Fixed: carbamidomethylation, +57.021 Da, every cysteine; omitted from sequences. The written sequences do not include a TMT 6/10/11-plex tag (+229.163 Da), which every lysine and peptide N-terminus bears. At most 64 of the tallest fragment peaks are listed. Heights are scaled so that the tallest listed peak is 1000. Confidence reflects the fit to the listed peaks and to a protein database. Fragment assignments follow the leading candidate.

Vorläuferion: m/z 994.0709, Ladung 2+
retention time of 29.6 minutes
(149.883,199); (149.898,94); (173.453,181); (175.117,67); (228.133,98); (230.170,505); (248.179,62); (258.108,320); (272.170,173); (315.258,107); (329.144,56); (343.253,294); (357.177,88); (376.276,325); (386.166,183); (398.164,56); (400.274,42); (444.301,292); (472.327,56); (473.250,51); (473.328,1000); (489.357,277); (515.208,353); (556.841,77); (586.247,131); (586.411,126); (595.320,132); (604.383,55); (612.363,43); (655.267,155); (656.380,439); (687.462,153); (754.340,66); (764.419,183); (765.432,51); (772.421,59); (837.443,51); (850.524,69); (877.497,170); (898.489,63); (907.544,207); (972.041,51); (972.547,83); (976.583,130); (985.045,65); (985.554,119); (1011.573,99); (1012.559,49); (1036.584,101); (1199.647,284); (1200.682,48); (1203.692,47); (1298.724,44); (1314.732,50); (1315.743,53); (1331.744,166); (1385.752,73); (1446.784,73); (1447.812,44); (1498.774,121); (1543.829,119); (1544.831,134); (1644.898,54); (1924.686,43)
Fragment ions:
m/z 376.276: y1
m/z 489.357: y2
m/z 604.383: y3
m/z 764.419: y4
m/z 877.497: y5
m/z 976.583: y6
m/z 1203.692: y8
m/z 1331.744: y9
m/z 1446.784: y10
m/z 1543.829: y11
m/z 772.421: y11(2+)
m/z 1644.898: y12
m/z 343.253: b1
m/z 444.301: b2
m/z 656.380: b4
m/z 898.489: b6
m/z 1011.573: b7
m/z 1498.774: b11
m/z 472.327: y2-NH3
m/z 1314.732: y9-NH3
m/z 315.258: a1
m/z 985.045: precursor-H2O(2+)
m/z 985.554: precursor-NH3(2+)
m/z 230.170: cleaved tag
m/z 1315.743: y9-NH3 isotope
m/z 1544.831: y11 isotope
Possible identities: {"ITPN[+0.9840]QNIVLCDIK": 0.99}
Mods: deamidation on N4; Calculated monoisotopic mass: 1986.1225 Da; Mass error: +2.4 ppm; Share of listed intensity explained: 44%; Order taken from the database: none

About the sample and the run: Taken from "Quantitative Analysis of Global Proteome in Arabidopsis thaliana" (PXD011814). Sample: Arabidopsis thaliana. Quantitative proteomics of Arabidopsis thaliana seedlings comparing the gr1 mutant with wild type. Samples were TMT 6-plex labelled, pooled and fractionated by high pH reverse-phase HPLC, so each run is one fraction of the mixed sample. Conditions of this sample: material: seedling. Digestion protease: trypsin. Instrument = Q Exactive; fragmentation = HCD.